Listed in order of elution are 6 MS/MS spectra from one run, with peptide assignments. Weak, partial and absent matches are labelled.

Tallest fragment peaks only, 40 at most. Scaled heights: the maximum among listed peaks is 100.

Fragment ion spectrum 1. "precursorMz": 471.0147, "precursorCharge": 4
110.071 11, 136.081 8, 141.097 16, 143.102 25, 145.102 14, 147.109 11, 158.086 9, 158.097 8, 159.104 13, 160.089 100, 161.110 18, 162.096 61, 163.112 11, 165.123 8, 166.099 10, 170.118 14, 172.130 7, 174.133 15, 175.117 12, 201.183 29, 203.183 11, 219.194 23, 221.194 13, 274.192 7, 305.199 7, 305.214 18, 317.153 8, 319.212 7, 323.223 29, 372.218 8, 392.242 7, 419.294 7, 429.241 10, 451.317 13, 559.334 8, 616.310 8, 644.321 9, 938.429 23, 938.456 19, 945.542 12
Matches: none found

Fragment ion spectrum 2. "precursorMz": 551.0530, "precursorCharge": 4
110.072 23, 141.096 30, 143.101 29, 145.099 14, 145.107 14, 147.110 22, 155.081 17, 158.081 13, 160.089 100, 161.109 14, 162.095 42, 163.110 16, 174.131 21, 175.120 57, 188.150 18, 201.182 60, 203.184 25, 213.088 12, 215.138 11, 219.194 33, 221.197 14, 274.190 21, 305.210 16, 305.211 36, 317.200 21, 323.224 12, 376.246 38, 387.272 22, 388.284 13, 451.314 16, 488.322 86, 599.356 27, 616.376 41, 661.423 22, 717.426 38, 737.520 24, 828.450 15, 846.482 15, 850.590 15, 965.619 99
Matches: unknown

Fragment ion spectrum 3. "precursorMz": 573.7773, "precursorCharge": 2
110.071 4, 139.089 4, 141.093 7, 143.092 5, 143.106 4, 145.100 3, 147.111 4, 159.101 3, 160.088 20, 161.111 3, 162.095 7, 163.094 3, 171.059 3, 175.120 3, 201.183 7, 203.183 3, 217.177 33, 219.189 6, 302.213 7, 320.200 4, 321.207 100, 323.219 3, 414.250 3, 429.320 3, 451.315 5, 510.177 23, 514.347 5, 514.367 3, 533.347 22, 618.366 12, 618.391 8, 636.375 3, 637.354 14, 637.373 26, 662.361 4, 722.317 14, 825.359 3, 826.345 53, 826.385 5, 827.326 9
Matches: no confident match

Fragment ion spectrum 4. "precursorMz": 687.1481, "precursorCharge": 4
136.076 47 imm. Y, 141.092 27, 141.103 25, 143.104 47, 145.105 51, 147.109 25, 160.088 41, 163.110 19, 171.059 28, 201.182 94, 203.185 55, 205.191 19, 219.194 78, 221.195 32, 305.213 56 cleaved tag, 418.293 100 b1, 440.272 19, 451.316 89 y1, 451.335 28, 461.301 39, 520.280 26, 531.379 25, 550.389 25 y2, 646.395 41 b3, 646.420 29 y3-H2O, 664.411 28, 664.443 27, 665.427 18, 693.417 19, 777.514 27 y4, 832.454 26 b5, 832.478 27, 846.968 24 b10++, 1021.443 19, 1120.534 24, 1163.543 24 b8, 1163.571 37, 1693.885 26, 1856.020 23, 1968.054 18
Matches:
* (itraq8)-INNADSEDPK(itraq8)YIINVK(itraq8) - fairly high
Theoretical neutral mass: 2744.5477 Da; Share of listed intensity explained: 34%; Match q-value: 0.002; Protein match: 26S proteasome regulatory subunit 7 (Psmc2, Q3U5V3); Position in protein: 101-116; Residues whose order the peaks leave open: A4-D5, S6-D8, P9-K10, Y11-I12, I13-N14

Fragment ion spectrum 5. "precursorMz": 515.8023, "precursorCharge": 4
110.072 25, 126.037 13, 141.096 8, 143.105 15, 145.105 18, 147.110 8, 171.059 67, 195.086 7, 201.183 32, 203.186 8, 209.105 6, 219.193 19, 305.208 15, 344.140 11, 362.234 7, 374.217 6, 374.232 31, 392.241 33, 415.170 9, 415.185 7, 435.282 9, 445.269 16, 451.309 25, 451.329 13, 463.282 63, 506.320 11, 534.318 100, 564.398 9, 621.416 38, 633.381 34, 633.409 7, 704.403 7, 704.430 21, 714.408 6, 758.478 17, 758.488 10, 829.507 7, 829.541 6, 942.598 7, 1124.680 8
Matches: no confident match

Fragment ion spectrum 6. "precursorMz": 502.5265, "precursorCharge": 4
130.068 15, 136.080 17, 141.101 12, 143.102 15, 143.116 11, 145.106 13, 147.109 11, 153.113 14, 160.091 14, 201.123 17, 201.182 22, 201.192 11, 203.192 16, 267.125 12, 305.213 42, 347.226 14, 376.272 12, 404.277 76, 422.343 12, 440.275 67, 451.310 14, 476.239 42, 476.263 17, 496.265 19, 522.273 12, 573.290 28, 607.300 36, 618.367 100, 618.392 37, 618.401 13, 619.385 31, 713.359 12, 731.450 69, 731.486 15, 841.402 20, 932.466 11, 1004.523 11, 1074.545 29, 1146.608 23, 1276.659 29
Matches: none found

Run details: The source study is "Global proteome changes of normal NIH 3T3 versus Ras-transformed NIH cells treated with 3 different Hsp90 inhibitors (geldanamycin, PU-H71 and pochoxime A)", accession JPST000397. This one is from Mus musculus. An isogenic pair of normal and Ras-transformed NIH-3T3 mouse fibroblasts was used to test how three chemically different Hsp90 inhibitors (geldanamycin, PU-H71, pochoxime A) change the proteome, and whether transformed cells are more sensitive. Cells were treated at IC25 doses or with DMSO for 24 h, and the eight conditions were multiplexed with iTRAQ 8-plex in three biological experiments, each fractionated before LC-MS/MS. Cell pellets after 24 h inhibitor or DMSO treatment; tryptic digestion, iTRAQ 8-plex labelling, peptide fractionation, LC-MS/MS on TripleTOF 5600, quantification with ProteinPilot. The sample: material: cultured fibroblast cells; time: 24 h treatment; medium: DMEM with 10% fetal bovine serum; mixed in run: normal NIH-3T3 and Ras-transformed NIH-3T3 cells treated with vehicle (DMSO), geldanamycin, PU-H71 or pochoxime A. enzyme=trypsin. These spectra were measured on TripleTOF 5600.